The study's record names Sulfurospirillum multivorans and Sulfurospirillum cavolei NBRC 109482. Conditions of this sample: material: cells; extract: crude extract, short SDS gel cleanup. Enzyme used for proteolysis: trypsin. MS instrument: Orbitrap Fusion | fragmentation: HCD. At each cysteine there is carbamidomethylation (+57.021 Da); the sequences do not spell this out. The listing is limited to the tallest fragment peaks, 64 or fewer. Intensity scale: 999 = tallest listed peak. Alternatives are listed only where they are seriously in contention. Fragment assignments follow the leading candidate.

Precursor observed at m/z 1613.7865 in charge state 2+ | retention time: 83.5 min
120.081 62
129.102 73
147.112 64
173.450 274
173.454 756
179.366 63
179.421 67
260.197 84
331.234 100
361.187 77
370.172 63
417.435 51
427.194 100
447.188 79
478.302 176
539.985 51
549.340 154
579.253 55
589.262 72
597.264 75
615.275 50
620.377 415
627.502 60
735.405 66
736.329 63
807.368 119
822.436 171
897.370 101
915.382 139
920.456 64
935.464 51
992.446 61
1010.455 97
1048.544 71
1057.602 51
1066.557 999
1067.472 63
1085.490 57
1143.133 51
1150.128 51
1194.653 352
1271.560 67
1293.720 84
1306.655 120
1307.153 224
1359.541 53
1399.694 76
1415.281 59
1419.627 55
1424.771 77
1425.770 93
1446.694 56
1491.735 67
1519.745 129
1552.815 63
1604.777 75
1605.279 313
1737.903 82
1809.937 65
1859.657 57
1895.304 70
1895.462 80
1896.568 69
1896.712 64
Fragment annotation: immonium F = 120.081 | y(1)-H2O = 129.102 | y(1) = 147.112 | y(2) = 260.197 | y(3) = 331.234 | internal-AAFA = 361.187 | internal-PSGQ = 370.172 | internal-PSGQG = 427.194 | internal-PFSD = 447.188 | y(4) = 478.302 | y(5) = 549.340 | internal-PFSDAA = 589.262 | b(7)-H2O = 597.264 | b(7) = 615.275 | y(6) = 620.377 | y(7) = 735.405 | y(8) = 822.436 | b(11)-H2O = 897.370 | b(11) = 915.382 | b(12)-H2O = 1010.455 | y(10)-H2O = 1048.544 | y(10) = 1066.557 | b(13)-H2O = 1067.472 | b(13) = 1085.490 | y(11) = 1194.653 | b(14) = 1271.560 | y(12) = 1293.720 | y(25)(2+) = 1306.655 | y(25)(2+)+i = 1307.153 | y(13) = 1424.771 | y(13)+i = 1425.770 | y(30)(2+) = 1519.745 | y(14) = 1552.815 | parent-H2O(2+) = 1604.777 | parent-NH3(2+) = 1605.279 | y(16) = 1737.903
Top hit: STGPSGQGGGELGWFAANQMVKPFSDAAFALK
Conf.: near certain
Alternatives: -
Formula: C145H216N38O44S | Cleavages seen: 19 of 31 | Source protein: Peptidyl-prolyl cis-trans isomerase ppiD (ppiD, A0AA86AM05) | Protein's organism: Sulfurospirillum multivorans | Precursor neutral mass: 3225.558 Da | Residues whose order the peaks leave open: S1-T2, G3-Q7, G8-E11, L12-G13, F15-A16, A17-N18, P23-F24